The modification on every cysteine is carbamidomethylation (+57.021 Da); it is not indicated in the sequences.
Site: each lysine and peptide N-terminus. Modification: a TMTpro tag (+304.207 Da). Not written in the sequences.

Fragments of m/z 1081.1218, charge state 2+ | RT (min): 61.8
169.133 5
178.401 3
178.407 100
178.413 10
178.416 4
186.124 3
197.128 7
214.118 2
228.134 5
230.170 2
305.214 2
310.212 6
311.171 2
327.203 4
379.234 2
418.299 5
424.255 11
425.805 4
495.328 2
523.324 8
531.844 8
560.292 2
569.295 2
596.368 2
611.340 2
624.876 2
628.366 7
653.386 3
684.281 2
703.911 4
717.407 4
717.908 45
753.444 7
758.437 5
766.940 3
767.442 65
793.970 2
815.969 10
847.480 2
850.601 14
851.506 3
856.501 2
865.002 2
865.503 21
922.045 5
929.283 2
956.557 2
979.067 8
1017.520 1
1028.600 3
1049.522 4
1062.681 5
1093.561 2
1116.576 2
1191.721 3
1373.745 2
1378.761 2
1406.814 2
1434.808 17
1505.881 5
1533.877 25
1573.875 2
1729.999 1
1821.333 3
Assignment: LKPDEGGEVPVLNVS (high)
Modifications: only the fixed ones; Monoisotopic mass: 2160.2287 Da; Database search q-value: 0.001; Termini: one end was not made by the enzyme; Residues the ladder does not order: P3-D4
Marked peaks:
169.133	VP-CO internal
186.124	NV-CO internal
197.128	VP internal
214.118	NV internal
228.134	LN internal
305.214	tag ion
310.212	PVL internal
327.203	VLN internal
418.299	b1
424.255	PVLN internal
523.324	PVLNV internal
611.340	y6-NH3
628.366	y6
653.386	b7++
717.908	b8++
758.437	b9-H2O++
767.442	b9++
815.969	b10++
850.601	b2
856.501	b11-H2O++
865.503	b11++
922.045	b12++
979.067	b13++
1028.600	b14++
1062.681	b4
1191.721	b5
1406.814	a8
1434.808	b8
1505.881	a9
1533.877	b9
1729.999	b11

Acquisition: The sample comes from Homo sapiens. Experimental condition: strain: HCT116; material: cell lysate; extract: soluble fraction after 48-58 °C heat gradient; multiplexed treatments: water control, O-acetyl-ADP-ribose, ADP-ribose, nicotinamide, NAD, AMP (1 mM each). Proteins were cut into peptides with trypsin. The instrument was Orbitrap Fusion Lumos, and the fragmentation method was HCD.